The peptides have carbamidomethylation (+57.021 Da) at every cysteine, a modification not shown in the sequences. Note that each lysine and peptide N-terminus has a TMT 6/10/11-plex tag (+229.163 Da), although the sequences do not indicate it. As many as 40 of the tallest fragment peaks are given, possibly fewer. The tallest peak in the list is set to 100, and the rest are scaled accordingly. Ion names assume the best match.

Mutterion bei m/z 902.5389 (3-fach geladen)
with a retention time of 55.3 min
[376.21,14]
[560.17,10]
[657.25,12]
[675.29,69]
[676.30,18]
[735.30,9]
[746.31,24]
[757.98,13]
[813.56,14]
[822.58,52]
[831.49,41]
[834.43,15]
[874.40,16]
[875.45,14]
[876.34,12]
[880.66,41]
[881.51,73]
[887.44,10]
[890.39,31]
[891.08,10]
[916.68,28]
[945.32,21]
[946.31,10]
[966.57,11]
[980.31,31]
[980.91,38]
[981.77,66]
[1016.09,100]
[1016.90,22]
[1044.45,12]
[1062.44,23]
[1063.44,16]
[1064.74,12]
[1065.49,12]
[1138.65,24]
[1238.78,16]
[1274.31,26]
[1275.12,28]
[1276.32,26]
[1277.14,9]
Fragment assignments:
b15^2+: 1016.09
b12^2+: 881.51
y3: 675.29
y10^2+: 822.58
b11^2+: 831.49
b14^2+: 980.91
b13^2+: 916.68
y16^2+: 1138.65
y4: 746.31
b8: 1062.44
y6: 945.32
y3 isotope: 676.30
b8 isotope: 1063.44
y5: 874.40
b6: 834.43
y1: 376.21
y10-H2O^2+: 813.56
y9^2+: 757.98
y7: 1044.45
y3-H2O: 657.25
y15^2+: 1065.49
b16^2+: 1064.74
y6 isotope: 946.31
b5: 735.30
Match: SIFSAVLDELKVAQAPW[Oxidation]K
Estimated confidence: 85%
Chemical formula: C118[13C]12H208N25[15N]3O33
Share of listed intensity explained: 65%
Cleavages seen: 13 of 17
Species: Homo sapiens
Precursor neutral mass: 2704.595 Da

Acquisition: The sample originates from Homo sapiens. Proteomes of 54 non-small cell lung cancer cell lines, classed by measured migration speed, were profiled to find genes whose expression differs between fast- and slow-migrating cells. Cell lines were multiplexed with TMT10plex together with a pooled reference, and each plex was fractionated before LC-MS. Sample conditions: material: cultured cells (cell lysate); medium: RPMI with 10% FBS. Protein digestion was performed with trypsin. The spectra come from Orbitrap Fusion Lumos, and fragmentation was by CID. Fragment masses are of low resolution, good to about 0.5 m/z.